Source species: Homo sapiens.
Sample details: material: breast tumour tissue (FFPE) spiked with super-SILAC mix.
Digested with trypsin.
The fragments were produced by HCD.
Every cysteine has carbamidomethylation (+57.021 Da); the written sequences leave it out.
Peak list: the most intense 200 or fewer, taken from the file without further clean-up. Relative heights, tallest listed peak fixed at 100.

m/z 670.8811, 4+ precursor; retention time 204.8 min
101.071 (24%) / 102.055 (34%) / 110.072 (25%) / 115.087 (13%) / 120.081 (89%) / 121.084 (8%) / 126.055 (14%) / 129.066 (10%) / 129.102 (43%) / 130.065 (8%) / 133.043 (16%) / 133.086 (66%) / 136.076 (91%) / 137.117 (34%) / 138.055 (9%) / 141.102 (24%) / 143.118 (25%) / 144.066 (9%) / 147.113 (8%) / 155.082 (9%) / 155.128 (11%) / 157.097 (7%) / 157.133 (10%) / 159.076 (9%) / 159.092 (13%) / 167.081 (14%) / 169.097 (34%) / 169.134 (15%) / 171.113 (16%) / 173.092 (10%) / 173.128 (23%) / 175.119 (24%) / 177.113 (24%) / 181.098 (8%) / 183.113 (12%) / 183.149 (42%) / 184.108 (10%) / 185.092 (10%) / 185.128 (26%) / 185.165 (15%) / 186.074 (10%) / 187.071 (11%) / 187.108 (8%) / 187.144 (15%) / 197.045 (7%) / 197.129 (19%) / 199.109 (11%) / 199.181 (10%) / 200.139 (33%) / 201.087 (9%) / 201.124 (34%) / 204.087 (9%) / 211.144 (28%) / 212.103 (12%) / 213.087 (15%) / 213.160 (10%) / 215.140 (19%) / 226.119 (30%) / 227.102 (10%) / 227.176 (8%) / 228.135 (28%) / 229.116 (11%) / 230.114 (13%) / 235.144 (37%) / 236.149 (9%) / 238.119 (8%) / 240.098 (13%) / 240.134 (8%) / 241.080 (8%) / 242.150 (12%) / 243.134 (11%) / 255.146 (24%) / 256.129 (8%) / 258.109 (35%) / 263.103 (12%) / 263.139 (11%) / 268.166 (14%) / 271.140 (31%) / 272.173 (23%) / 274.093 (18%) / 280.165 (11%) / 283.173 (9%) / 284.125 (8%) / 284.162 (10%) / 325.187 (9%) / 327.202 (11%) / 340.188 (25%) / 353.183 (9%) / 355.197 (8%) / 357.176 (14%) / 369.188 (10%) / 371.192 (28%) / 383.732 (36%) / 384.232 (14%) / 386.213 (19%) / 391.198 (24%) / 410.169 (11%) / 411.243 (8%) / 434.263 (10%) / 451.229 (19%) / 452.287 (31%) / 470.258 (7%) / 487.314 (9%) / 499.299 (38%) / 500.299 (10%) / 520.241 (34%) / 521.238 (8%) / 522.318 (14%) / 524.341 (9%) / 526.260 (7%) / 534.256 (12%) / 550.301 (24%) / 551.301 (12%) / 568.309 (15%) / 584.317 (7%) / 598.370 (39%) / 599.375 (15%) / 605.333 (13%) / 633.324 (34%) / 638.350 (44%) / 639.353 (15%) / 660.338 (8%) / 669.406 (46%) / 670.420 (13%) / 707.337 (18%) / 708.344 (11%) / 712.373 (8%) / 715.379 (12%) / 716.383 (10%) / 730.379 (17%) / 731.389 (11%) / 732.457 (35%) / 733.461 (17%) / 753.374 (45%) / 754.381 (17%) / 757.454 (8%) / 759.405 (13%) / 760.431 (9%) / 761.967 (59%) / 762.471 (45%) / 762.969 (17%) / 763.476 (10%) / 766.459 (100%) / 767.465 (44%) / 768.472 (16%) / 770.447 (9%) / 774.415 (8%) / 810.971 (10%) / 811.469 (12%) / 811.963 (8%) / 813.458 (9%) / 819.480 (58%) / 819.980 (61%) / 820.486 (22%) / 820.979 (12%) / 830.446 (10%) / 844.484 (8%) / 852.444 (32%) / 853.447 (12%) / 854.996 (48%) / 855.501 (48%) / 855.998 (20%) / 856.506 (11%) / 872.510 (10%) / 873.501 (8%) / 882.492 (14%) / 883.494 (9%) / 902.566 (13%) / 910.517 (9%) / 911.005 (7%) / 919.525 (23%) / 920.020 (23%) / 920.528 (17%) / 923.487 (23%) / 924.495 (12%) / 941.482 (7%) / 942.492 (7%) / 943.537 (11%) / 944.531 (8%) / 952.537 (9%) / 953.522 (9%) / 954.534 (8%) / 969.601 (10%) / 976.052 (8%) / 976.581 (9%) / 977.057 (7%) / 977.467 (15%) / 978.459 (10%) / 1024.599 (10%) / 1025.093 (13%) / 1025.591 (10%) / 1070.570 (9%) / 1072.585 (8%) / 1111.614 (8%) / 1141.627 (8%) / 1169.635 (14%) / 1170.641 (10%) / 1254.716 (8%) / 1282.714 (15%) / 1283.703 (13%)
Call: YVQELPLEADGALRFVLPAVLNPR
Probability correct: 99%
Bond coverage: 15 of 23 | Protein's organism: Homo sapiens | Measured neutral mass: 2679.495 Da | Order not shown by the fragments: Y1-V2, G11-L17, P18-A19
Annotated peaks: {"766.459": "y7", "136.076": "imm(Y)", "120.081": "imm(F)", "819.980": "y15^2 13C", "761.967": "y14^2", "819.480": "y15^2", "854.996": "y16^2", "855.501": "y16^2 13C", "762.471": "y14^2 13C", "767.465": "y7 13C", "598.370": "y5", "499.299": "y4", "235.144": "a2", "383.732": "y7^2", "633.324": "b5", "520.241": "b4", "102.055": "imm(E)", "371.192": "int(QEL)", "340.188": "int(ELP)", "101.071": "imm(Q)", "175.119": "y1", "391.198": "b3", "255.146": "y2-NH3", "272.173": "y2", "920.020": "y17^2 13C", "919.525": "y17^2", "820.486": "y15^2 13C2", "855.998": "y16^2 13C2", "386.213": "y3", "920.528": "y17^2 13C2", "730.379": "b6", "762.969": "y14^2 13C2", "768.472": "y7 13C2", "599.375": "y5 13C", "268.166": "int(PAV)", "384.232": "y7^2 13C", "357.176": "int(VQE)", "605.333": "a5", "242.150": "int(GAL)", "811.469": "y15-NH3^2 13C", "731.389": "b6 13C", "327.202": "int(VLN)", "856.506": "y16^2 13C3", "263.139": "b2", "369.188": "y3-NH3", "500.299": "y4 13C", "763.476": "y14^2 13C3", "810.971": "y15-NH3^2", "910.517": "y17-H2O^2", "325.187": "int(LNP)", "353.183": "int(QEL-H2O)", "236.149": "a2 13C", "712.373": "b6-H2O", "976.052": "y18^2", "121.084": "imm(F) 13C", "470.258": "int(VQEL)", "911.005": "y17-NH3^2"}